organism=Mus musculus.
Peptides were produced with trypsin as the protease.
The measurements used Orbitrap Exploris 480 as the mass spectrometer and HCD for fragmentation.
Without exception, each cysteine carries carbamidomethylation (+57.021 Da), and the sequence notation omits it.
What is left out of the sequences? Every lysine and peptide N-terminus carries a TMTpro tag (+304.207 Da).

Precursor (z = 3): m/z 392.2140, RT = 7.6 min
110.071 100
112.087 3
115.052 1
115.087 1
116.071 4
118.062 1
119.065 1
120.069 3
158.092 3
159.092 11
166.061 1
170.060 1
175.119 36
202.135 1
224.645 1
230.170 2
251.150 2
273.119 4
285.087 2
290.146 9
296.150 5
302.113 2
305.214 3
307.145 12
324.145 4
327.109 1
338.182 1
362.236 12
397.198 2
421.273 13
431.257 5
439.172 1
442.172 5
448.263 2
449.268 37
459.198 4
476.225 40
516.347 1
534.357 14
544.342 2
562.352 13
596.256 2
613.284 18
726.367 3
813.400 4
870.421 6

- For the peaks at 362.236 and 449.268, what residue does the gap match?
  Observed difference: 87.032. Matching residue: serine (S). Residue mass: 87.032.

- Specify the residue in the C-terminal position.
  That is arginine (R).

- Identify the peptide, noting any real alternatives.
  GSLHWDR, probability 99%

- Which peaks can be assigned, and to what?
  immonium H	110.07
y3	476.23
b2	449.27
y1	175.12
y4	613.28
a3	534.36
b3	562.35
a2	421.27
y4²⁺	307.15
b1	362.24
immonium W	159.09
y2	290.15
int(HW-CO)	296.15
b2-H2O	431.26
int(HW)	324.15
y2-NH3	273.12
y3-NH3	459.20
y6	813.40
immonium R-NH3	112.09
y1-NH3	158.09
y5	726.37
whole tag	305.21
y4-NH3	596.26
b3-H2O	544.34
int(LH)	251.15
int(WD)	302.11
int(HWD)	439.17
int(SLH)	338.18